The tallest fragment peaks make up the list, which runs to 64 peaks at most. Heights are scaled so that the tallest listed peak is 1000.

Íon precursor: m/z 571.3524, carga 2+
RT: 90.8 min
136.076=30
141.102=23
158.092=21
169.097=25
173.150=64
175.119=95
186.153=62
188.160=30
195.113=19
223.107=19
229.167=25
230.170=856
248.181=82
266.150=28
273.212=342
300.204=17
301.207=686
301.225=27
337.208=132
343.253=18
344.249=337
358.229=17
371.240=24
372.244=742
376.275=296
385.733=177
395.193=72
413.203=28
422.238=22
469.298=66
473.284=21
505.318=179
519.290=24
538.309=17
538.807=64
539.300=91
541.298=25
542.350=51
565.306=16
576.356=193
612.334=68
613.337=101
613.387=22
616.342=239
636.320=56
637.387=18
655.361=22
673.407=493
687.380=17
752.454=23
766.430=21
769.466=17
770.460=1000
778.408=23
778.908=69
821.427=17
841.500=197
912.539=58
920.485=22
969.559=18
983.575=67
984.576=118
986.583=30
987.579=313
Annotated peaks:
- 376.275: y_1 +K(tmt)
- 673.407: y_4 +AQ(deam)P
- 337.208: y_4^2+
- 770.460: y_5 +P
- 385.733: y_5^2+
- 841.500: y_6 +A
- 301.207: b_1 +(tmt)-A
- 372.244: b_2 +A
- 469.298: b_3 +P
- 766.430: b_6 +AQ(deam)P
- 273.212: a_1
- 344.249: a_2
- 141.102: internal-AP-CO
- 169.097: internal-AP
- 395.193: internal-PAQ(deam)P
- 230.170: whole tag
Sequence: (tmt)-AAPAQ(deam)PK(tmt) - weak, 55%; (tmt)-AAPAPQ(deam)K(tmt) - very weak, 20%
These differ by one swap of neighbours.

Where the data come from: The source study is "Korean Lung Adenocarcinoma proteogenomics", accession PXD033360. The sample under study is from Homo sapiens. Sample conditions: material: lung tissue; clinical group: never-smoker lung adenocarcinoma without EGFR or ALK alteration; extract: tryptic peptides, high-pH reversed-phase fraction, global proteome; fraction: 13. The proteins underwent trypsin digestion. The peptide ions were fragmented by HCD; the mass spectrometer was Q Exactive.